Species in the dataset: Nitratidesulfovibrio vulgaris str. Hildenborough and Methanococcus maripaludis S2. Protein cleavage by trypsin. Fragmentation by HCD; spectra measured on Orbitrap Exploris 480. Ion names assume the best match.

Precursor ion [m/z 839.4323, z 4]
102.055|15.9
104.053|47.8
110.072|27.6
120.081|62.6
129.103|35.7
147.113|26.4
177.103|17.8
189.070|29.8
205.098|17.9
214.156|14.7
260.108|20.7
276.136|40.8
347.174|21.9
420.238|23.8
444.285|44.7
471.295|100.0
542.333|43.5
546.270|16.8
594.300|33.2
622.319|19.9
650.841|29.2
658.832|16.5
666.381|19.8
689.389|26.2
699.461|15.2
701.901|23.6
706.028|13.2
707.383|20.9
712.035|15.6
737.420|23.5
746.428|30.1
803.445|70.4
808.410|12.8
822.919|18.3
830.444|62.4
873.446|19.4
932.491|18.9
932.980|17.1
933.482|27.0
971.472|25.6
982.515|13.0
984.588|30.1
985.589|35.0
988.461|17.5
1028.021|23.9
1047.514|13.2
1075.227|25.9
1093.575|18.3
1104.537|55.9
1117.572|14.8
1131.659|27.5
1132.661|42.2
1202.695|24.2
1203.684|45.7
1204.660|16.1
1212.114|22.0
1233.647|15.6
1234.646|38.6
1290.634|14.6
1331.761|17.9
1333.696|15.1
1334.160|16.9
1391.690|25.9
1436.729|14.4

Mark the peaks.
147.113  y1 +K
471.295  y4 +PNL
542.333  y5 +A
746.428  y7 +GF
803.445  y8 +G
932.491  y9 +E
1047.514  y10 +D
1104.537  y11 +G
1290.634  y13 +SV
1391.690  y14 +T
971.472  y20 2+
1028.021  y21 2+ +L
1075.227  y32 3+
189.070  b2 +MG
260.108  b3 +A
988.461  b9
594.300  b11 2+ +KA
650.841  b12 2+ +L
707.383  b13 2+ +L
932.980  b18 2+
622.319  b18 3+
982.515  b19 2+ +V
1212.114  b24 2+
808.410  b24 3+
129.103  y1-H2O
1117.572  b22-NH3 2+
177.103  int(GF-CO)
205.098  int(GF)
276.136  int(GFA)
102.055  E immonium
104.053  M immonium
110.072  H immonium
120.081  F immonium
933.482  b18 2+ isotope

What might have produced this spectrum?
MGAETFHTLKALLAADGHVTSVGDEGGFAPNLK 99%

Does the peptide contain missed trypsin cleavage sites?
1; cleavage was missed after K10.